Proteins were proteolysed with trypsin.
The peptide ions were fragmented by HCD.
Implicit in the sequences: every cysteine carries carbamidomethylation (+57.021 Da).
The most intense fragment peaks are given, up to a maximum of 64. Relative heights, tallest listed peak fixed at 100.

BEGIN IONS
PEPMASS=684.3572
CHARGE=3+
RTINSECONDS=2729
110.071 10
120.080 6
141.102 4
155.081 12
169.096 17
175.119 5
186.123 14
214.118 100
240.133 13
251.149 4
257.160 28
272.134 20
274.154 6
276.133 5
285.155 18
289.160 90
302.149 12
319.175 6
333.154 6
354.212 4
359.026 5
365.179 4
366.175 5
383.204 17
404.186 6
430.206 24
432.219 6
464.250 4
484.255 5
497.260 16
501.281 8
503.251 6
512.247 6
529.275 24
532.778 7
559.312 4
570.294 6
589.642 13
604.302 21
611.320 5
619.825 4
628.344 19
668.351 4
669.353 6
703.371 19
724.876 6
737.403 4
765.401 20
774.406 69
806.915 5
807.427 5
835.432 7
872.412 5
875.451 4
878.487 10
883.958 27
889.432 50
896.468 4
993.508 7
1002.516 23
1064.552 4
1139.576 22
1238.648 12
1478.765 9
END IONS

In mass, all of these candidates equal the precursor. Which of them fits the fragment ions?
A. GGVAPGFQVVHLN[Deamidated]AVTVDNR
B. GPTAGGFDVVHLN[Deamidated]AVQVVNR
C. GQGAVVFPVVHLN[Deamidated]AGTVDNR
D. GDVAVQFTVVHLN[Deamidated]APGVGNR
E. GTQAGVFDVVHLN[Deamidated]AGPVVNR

The answer is A.

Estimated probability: 0.99
What each peak is: y1 +R 175.12, y2 +N 289.16, y3 +D 404.19, y4 +V 503.25, y5 +T 604.30, y6 +V 703.37, y7 +A 774.41, y8 +N[Deamidated] 889.43, y9 +L 1002.52, y10 +H 1139.58, y10^2 570.29, y11 +V 1238.65, y11^2 619.83, y12^2 +V 669.35, y14^2 +FQ 806.92, y15^2 +G 835.43, y16^2 +P 883.96, b3 +GGV 214.12, b4 +A 285.16, y2-17 272.13, y8-17 872.41, y13-17^2 724.88, y16-17^2 875.45, a3 186.12, a4 257.16, AP-28 internal 141.10, PG internal 155.08, AP internal 169.10, HL internal 251.15, FQ internal 276.13, PGF internal 302.15, GFQ internal 333.15, HLN[Deamidated] internal 366.18, PGFQ internal 430.21, GFQV internal 432.22, PGFQV internal 529.28, PGFQVV internal 628.34, imm H 110.07, imm F 120.08